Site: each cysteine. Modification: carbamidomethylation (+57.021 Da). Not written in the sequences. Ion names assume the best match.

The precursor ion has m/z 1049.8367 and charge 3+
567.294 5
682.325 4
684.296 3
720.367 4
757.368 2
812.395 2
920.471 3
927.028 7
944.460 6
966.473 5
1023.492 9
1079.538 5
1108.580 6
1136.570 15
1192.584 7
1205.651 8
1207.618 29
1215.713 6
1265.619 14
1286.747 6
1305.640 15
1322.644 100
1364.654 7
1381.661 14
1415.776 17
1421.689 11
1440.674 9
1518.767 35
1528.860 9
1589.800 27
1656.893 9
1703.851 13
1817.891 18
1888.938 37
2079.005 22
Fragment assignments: 1440.67 = y26²⁺, 1023.49 = b9, 1136.57 = b10, 1207.62 = b11, 1322.64 = b12, 1518.77 = b14, 1589.80 = b15, 1703.85 = b16, 1817.89 = b17, 1888.94 = b18, 2079.01 = b19, 1381.66 = b25²⁺, 1108.58 = a10, 567.29 = int. PVANNA
Sequences that fit:
- GPIENLFDHLADPVANNAW(kyn)SYATNFVPGN, low

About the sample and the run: Taxonomy: Arabidopsis thaliana. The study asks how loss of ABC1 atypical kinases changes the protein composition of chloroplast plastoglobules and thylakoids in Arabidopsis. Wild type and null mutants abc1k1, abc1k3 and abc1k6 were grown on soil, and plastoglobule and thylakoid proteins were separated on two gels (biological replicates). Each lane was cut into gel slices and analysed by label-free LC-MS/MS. Recorded for this sample: strain: Col-0; time: 2.5 weeks growth; medium: soil, 16 hour photoperiod. Proteins were proteolysed with trypsin. Instrument used: Q Exactive.